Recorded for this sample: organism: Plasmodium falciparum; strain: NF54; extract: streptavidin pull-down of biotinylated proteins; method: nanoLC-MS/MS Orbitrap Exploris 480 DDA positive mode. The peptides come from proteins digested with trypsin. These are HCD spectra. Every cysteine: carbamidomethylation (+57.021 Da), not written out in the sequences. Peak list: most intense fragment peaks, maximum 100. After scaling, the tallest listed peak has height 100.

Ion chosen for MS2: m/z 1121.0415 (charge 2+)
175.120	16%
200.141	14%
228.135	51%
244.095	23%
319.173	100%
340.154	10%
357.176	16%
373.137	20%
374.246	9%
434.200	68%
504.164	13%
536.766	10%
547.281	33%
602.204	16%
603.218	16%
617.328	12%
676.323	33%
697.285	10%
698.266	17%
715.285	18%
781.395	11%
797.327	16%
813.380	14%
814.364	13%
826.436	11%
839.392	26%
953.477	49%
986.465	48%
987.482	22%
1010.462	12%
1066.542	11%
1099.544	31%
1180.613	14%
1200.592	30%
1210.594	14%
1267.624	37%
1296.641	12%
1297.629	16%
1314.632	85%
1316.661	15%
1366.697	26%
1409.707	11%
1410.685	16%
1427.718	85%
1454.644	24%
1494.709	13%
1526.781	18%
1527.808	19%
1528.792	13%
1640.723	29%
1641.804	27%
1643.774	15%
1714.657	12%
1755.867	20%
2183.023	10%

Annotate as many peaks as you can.
175.12 = y1, 200.14 = a2, 228.14 = b2, 244.10 = NE internal, 319.17 = y3, 340.15 = b3-17, 357.18 = b3, 373.14 = NEE internal, 434.20 = y4, 547.28 = y5, 676.32 = y6, 697.29 = b6-18, 698.27 = b6-17, 715.29 = b6, 797.33 = b7-17, 814.36 = b7, 839.39 = y7, 986.47 = y8, 1099.54 = y9, 1200.59 = y10, 1296.64 = y11-18, 1297.63 = y11-17, 1314.63 = y11, 1409.71 = y12-18, 1410.69 = y12-17, 1427.72 = y12, 1526.78 = y13, 1641.80 = y14, 1755.87 = y15

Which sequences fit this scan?
INEENDVINTLFYEIN[Deamidated]GSR
Estimated confidence: 99%
Next best: nothing close

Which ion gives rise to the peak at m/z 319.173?
m/z 319.173 is y3: the last 3 residues (GSR), charge 1+.

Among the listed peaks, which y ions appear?
y1, y3, y4, y5, y6, y7, y8, y9, y10, y11, y12, y13, y14 and y15.

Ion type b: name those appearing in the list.
b2, b3, b6 and b7.